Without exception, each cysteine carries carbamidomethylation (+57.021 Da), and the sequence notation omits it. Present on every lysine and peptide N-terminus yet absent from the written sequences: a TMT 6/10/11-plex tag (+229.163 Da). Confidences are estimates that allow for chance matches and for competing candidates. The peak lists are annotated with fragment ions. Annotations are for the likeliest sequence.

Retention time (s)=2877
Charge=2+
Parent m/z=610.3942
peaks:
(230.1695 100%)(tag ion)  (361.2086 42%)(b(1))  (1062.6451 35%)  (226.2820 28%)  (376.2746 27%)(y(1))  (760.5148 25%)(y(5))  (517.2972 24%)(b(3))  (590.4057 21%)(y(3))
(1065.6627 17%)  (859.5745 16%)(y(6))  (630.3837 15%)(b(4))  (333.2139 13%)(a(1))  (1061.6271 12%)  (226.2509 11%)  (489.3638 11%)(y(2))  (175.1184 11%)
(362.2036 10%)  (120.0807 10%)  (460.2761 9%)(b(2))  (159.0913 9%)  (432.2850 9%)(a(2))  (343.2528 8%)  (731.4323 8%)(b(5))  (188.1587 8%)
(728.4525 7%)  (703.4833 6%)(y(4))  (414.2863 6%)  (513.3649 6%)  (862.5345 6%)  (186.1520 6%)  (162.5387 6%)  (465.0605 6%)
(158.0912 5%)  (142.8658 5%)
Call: MVGITLK
Chance of being right: 65%
Other possibilities: MVGLTLK [35%]
Observed mass: 1218.774 Da

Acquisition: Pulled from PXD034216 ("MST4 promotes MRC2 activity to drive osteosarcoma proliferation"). The sample under study is from Homo sapiens. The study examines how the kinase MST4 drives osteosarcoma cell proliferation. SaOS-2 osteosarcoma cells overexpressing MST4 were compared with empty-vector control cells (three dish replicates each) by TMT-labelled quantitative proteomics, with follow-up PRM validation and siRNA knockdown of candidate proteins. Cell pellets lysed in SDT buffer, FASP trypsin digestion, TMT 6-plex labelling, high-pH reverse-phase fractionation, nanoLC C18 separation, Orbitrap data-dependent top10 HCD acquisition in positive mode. Recorded for this sample: strain: SaOS-2; material: osteosarcoma cells; tmt mix: MST4 overexpression and empty vector control, three replicates each. Cleavage enzyme: trypsin. Mass spectrometer Orbitrap Fusion, fragmentation HCD.